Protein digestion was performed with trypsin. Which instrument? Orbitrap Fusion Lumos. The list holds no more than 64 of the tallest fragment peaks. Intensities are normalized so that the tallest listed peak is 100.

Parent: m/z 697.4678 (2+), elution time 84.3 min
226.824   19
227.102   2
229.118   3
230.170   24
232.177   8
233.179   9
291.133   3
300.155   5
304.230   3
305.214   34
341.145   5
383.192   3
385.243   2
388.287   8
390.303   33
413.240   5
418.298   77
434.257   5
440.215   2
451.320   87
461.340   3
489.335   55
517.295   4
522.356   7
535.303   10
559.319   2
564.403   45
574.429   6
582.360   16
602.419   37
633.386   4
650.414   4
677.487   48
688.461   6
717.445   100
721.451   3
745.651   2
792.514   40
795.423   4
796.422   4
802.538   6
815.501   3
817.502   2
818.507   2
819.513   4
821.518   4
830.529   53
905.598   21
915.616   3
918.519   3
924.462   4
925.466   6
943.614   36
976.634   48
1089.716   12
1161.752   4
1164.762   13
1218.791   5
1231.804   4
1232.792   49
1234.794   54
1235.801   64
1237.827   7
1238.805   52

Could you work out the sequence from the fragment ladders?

Neutral mass 1392.921 Da (precursor m/z 697.4678, 2+).

y series, read from the C-terminus, starting from water plus a proton (19.018):
y1 451.320: +432.302 = K(+304.21)
y2 564.403: +113.083 = L/I
y3 677.487: +113.084 = L/I
y4 792.514: +115.027 = D
y5 905.598: +113.084 = L/I
y6 976.634: +71.036 = A
Last y ion to MH+: 417.29 = L/I with the terminal +304.21

b ions in order from the N-terminus, measured from a proton (1.007):
b1 418.298: +417.291 = L/I with the terminal +304.21
b2 489.335: +71.037 = A
b3 602.419: +113.084 = L/I
b4 717.445: +115.026 = D
b5 830.529: +113.084 = L/I
b6 943.614: +113.085 = L/I
Spacing between the final b ion and MH+ minus water: 432.30 = K(+304.21)

Record: peptide [+304.2071]-IAIDILK[+304.2071], matched; mass 1392.920 Da, calculated. Caveat: nothing in these steps tells L from I.

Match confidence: high, 99%
Peaks accounted for: 451.32 y1 | 564.40 y2 | 677.49 y3 | 792.51 y4 | 905.60 y5 | 976.63 y6 | 418.30 b1 | 489.34 b2 | 602.42 b3 | 717.45 b4 | 830.53 b5 | 943.61 b6 | 390.30 a1 | 461.34 a2 | 574.43 a3 | 802.54 a5 | 915.62 a6 | 688.46 precursor-H2O++ | 229.12 int ID | 300.16 int AID | 413.24 int AIDI | 305.21 intact tag
Probable second peptide in the scan: [+304.2071]-ETPYEPMPENVEEIVAQAK[+304.2071], charge 4, m/z 696.37; its peaks: 522.36 y2 | 535.30 b2 | 650.41 y3 | 721.45 y4 | 795.42 b4 | 924.46 b5